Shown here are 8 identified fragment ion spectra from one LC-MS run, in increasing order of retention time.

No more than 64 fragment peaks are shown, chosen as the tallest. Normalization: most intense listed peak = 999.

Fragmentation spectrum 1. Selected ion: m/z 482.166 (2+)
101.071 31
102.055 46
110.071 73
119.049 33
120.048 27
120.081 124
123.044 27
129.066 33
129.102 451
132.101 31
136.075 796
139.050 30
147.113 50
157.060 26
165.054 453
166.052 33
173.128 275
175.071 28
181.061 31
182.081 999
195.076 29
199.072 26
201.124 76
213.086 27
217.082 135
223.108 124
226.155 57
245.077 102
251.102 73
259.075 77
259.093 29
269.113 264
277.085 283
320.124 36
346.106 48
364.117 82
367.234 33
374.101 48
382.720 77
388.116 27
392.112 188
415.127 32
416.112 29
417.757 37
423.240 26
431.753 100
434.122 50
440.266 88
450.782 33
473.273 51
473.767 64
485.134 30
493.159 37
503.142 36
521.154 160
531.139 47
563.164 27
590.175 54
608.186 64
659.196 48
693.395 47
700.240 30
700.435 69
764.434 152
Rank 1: DEM[Oxidation]ESSSY
Posterior probability: 99%
Theoretical neutral mass: 962.3175 Da
Matched intensity: 52%
Identified fragments: 102.055 is imm E; 136.075 is imm Y; 157.060 is internal SS-H2O; 175.071 is internal SS; 182.081 is y1; 217.082 is a2; 245.077 is b2; 251.102 is y2-H2O; 259.075 is internal EM[Oxidation]-H2O; 269.113 is y2; 277.085 is internal EM[Oxidation]; 364.117 is a3; 374.101 is b3-H2O; 392.112 is b3; 493.159 is a4; 503.142 is b4-H2O; 521.154 is b4; 590.175 is b5-H2O; 608.186 is b5

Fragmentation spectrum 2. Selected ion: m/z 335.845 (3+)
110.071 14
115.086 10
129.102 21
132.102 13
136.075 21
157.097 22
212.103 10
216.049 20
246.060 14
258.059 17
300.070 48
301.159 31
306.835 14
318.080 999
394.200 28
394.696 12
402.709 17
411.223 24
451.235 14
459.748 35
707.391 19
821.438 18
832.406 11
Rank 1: SPNGHRPQL
Posterior probability: 90%
Theoretical neutral mass: 1004.5152 Da
Matched intensity: 13%
Identified fragments: 110.071 is imm H; 132.102 is y1; 157.097 is a2; 306.835 is y8 3+; 402.709 is y7-NH3 2+; 411.223 is y7 2+; 451.235 is y8-NH3 2+; 459.748 is y8 2+; 707.391 is y6; 821.438 is y7

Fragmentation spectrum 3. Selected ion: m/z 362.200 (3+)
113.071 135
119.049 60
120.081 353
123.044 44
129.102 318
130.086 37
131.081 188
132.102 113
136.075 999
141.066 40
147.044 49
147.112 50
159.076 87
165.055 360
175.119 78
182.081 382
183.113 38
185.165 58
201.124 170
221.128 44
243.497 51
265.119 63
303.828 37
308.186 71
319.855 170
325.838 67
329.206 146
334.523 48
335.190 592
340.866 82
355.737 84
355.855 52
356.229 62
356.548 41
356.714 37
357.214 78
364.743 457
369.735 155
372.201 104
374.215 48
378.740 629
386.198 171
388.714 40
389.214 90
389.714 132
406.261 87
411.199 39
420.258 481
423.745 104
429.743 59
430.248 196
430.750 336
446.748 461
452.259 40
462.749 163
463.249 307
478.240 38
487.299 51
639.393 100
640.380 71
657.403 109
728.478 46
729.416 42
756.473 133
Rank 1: KLRASTVM[Oxidation]Y
Posterior probability: 90%
Theoretical neutral mass: 1083.5747 Da
Matched intensity: 30%
Identified fragments: 136.075 is imm Y; 182.081 is y1; 265.119 is y2-CH4SO; 329.206 is b6 2+; 340.866 is precursor-CH4SO 3+; 369.735 is b7-H2O 2+; 378.740 is b7 2+; 452.259 is b8 2+; 639.393 is b6-H2O; 640.380 is b6-NH3; 657.403 is b6; 728.478 is a7; 756.473 is b7

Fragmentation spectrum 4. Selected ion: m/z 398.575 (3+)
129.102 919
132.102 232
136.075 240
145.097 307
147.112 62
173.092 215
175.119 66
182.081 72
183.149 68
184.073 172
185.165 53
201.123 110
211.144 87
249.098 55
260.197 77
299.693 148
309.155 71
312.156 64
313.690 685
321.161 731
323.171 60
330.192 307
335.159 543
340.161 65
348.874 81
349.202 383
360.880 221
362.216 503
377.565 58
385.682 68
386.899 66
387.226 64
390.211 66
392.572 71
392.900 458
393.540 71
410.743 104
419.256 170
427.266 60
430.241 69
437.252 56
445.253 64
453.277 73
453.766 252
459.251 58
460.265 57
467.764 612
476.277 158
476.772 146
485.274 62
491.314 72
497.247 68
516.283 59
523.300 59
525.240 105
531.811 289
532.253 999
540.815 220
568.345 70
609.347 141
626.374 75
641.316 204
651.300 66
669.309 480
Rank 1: RLRAEPPNKL
Posterior probability: 99%
Theoretical neutral mass: 1192.7040 Da
Matched intensity: 32%
Identified fragments: 132.102 is y1; 260.197 is y2; 309.155 is internal PPN; 313.690 is b5 2+; 349.202 is y6 2+; 362.216 is b6 2+; 392.572 is precursor-H2O 3+; 392.900 is precursor-NH3 3+; 410.743 is b7 2+; 437.252 is internal PPNK; 459.251 is b8-NH3 2+; 467.764 is b8 2+; 523.300 is b9-NH3 2+; 531.811 is b9 2+; 568.345 is y5; 609.347 is b5-NH3; 626.374 is b5

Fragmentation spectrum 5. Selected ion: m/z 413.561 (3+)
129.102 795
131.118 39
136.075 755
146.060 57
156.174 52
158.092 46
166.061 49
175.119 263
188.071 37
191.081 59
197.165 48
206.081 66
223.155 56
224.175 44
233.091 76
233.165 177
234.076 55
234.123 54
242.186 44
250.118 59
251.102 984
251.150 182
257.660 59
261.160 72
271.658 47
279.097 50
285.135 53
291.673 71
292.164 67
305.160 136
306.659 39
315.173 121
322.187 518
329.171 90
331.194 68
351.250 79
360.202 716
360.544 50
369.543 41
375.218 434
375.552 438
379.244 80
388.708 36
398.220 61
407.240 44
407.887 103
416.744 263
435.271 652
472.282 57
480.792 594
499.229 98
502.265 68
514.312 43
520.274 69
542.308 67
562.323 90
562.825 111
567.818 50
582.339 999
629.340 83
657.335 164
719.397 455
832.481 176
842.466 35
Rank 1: DYKLHFIFR
Posterior probability: 99%
Theoretical neutral mass: 1237.6608 Da
Matched intensity: 80%
Identified fragments: 136.075 is imm Y; 158.092 is y1-NH3; 175.119 is y1; 223.155 is internal LH-CO; 233.165 is internal FI-CO; 242.186 is internal KL; 251.102 is a2; 251.150 is internal LH; 261.160 is internal FI; 279.097 is b2; 285.135 is internal HF; 291.673 is y4 2+; 292.164 is internal YK; 305.160 is y2-NH3; 322.187 is y2; 329.171 is b5 2+; 360.202 is y5 2+; 375.218 is y8 3+; 375.552 is y8 3+ isotope; 379.244 is internal KLH; 398.220 is internal LHF; 407.887 is precursor-NH3 3+; 416.744 is y6 2+; 435.271 is y3; 472.282 is y7-NH3 2+; 480.792 is y7 2+; 502.265 is b4-H2O; 520.274 is b4; 542.308 is internal YKLH; 562.323 is y8 2+; 562.825 is y8 2+ isotope; 582.339 is y4; 629.340 is a5; 657.335 is b5; 719.397 is y5; 832.481 is y6

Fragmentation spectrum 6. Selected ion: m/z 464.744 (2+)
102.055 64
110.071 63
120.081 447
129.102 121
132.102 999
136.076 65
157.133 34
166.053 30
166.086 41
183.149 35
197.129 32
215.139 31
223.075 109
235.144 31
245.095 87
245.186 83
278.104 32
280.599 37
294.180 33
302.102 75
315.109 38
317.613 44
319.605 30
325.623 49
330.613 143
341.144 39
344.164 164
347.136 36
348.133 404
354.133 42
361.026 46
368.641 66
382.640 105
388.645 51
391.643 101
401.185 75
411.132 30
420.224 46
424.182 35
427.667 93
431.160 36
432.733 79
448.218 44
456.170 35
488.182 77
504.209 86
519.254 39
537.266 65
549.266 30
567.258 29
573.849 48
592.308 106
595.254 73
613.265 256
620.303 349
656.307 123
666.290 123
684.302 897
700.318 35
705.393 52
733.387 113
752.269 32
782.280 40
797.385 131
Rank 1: M[Oxidation]PVGPDAIL
Posterior probability: 99%
Theoretical neutral mass: 927.4736 Da
Matched intensity: 52%
Identified fragments: 132.102 is y1; 197.129 is internal PV; 245.095 is b2; 245.186 is y2; 341.144 is internal GPDA; 344.164 is b3; 401.185 is b4; 537.266 is internal PVGPDA; 549.266 is b6-CH4SO; 595.254 is b6-H2O; 613.265 is b6; 620.303 is b7-CH4SO; 656.307 is a7; 666.290 is b7-H2O; 684.302 is b7; 733.387 is b8-CH4SO; 797.385 is b8

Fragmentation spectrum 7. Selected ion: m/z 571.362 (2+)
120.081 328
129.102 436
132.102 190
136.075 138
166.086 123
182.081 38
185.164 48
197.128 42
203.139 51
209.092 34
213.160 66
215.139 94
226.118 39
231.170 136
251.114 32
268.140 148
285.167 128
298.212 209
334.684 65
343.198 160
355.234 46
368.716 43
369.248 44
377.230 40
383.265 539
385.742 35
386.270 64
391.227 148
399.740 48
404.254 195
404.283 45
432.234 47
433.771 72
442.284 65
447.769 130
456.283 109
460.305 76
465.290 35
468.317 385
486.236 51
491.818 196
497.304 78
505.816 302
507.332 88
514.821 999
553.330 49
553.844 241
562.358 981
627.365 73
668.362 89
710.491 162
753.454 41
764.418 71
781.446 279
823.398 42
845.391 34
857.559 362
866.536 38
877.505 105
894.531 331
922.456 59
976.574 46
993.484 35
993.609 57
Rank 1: QRFPRILVL
Posterior probability: 99%
Theoretical neutral mass: 1140.7131 Da
Matched intensity: 46%
Identified fragments: 120.081 is imm F; 132.102 is y1; 213.160 is y2-H2O; 231.170 is y2; 268.140 is b2-NH3; 285.167 is b2; 334.684 is b5-NH3 2+; 343.198 is b5 2+; 391.227 is b6-NH3 2+; 399.740 is b6 2+; 432.234 is b3; 447.769 is b7-NH3 2+; 456.283 is b7 2+; 497.304 is b8-NH3 2+; 505.816 is b8 2+; 507.332 is y8 2+; 562.358 is precursor-H2O 2+; 668.362 is b5-NH3; 710.491 is y6; 781.446 is b6-NH3; 857.559 is y7; 894.531 is b7-NH3

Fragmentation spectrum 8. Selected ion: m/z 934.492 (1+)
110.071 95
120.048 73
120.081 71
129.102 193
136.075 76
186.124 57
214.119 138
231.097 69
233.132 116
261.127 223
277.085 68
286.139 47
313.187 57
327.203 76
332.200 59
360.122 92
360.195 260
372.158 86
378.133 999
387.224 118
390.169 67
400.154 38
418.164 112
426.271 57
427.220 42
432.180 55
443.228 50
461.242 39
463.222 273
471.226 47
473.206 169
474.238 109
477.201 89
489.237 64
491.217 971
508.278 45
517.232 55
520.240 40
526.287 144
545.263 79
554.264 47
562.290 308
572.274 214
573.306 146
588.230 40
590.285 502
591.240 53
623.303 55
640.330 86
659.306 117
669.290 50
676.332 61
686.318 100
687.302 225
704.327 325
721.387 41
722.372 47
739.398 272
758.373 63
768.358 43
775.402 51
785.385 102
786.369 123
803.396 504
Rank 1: TEM[Oxidation]LVNVL
Posterior probability: 99%
Theoretical neutral mass: 933.4841 Da
Matched intensity: 76%
Identified fragments: 186.124 is internal VN-CO; 214.119 is internal VN; 231.097 is b2; 233.132 is internal M[Oxidation]L-CO; 261.127 is internal M[Oxidation]L; 277.085 is internal EM[Oxidation]; 313.187 is internal VNV; 327.203 is y3-H2O; 360.195 is internal M[Oxidation]LV; 372.158 is internal EM[Oxidation]L-H2O; 378.133 is b3; 390.169 is internal EM[Oxidation]L; 426.271 is y4-H2O; 427.220 is b4-CH4SO; 463.222 is a4; 473.206 is b4-H2O; 474.238 is internal M[Oxidation]LVN; 489.237 is internal EM[Oxidation]LV; 491.217 is b4; 526.287 is b5-CH4SO; 562.290 is a5; 572.274 is b5-H2O; 590.285 is b5; 640.330 is b6-CH4SO; 676.332 is a6; 686.318 is b6-H2O; 687.302 is b6-NH3; 704.327 is b6; 739.398 is b7-CH4SO; 775.402 is a7; 785.385 is b7-H2O; 786.369 is b7-NH3; 803.396 is b7

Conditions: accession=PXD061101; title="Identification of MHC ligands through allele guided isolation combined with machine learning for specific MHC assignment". organism=Homo sapiens. Digestion enzyme: none used. Acquisition: HCD on Q Exactive.